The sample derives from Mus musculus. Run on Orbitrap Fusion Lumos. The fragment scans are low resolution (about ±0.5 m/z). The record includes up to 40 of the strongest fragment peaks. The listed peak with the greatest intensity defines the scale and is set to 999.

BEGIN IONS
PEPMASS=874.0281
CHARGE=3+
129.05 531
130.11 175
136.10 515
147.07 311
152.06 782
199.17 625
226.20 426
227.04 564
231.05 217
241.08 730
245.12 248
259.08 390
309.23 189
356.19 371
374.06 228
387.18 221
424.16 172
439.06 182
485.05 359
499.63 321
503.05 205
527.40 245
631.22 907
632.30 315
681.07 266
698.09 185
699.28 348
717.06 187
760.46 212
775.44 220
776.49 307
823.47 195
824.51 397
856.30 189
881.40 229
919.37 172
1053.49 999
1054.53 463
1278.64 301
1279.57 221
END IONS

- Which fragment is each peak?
  147.07  y1 +K
631.22  y5
760.46  y6 +E
1053.49  y9 +PPV
527.40  y9++
1278.64  y11 +PK
245.12  b2 +ED
374.06  b3 +E
503.05  b4 +E
129.05  y1-H2O
259.08  y2-NH3
387.18  y3-H2O
227.04  b2-H2O
775.44  b13-H2O++
717.06  y13-H3PO4++ or y19-H3PO4+++
881.40  b15++ or y16-H3PO4++
632.30  y5 isotope
1054.53  y9 isotope
1279.57  y11 isotope

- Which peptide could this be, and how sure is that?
  1) EDEEEEDDVAT[Phospho]PKPPVEPEEEK | very strong

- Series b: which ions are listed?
  b2, b3 and b4.

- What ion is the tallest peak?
  The peak at m/z 1053.49 is y9: the last 9 residues (PPVEPEEEK), charge 1+.